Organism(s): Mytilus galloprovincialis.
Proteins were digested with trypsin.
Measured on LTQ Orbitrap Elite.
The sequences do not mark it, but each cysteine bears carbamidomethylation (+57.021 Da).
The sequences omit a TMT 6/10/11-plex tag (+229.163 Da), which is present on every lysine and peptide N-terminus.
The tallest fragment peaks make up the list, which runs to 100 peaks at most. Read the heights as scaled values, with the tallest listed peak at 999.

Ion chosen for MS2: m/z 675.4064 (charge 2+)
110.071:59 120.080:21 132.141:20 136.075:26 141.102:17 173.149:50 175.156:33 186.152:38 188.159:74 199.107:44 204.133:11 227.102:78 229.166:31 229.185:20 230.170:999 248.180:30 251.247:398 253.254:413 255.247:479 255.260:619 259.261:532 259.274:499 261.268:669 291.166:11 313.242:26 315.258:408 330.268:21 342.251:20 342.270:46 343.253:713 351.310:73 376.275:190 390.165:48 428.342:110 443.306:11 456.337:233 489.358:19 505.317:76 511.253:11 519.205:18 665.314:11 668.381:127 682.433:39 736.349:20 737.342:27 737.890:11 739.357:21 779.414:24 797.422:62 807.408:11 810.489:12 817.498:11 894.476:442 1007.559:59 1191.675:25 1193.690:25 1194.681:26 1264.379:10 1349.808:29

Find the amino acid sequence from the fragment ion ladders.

Precursor m/z 675.4064 at 2+ works out to 1348.798 Da neutral mass.

For the y series, read from the C-terminus and start from water plus a proton (19.018):
y1 376.275: +357.257 = K(+229.16)
y2 505.317: +129.042 = E
y3 668.381: +163.064 = Y
y4 797.422: +129.041 = E
y5 894.476: +97.054 = P
y6 1007.559: +113.083 = L/I
Subtracting the last y ion from MH+: 342.25 = L/I with the terminal +229.16

The b series is read from the N-terminus and starts from a proton (1.007):
b1 343.253: +342.246 = L/I with the terminal +229.16
b2 456.337: +113.084 = L/I
b4 682.433: +226.096 = maybe E + P; order not shown
From the last b ion to the whole peptide (MH+ - H2O): 649.36 = a gap that this step does not resolve

The matched peptide reads LIPEYEK and has a calculated mass of 1348.801 Da. Caveat: nothing in these steps tells L from I.

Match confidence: 0.99
Annotation: 376.275 y1, 505.317 y2, 668.381 y3, 797.422 y4, 894.476 y5, 1007.559 y6, 343.253 b1, 456.337 b2, 682.433 b4, 779.414 y4-H2O, 315.258 a1, 428.342 a2, 1349.808 parent, 390.165 internal PEY, 519.205 internal PEYE, 136.075 immonium Y, 230.170 cleaved tag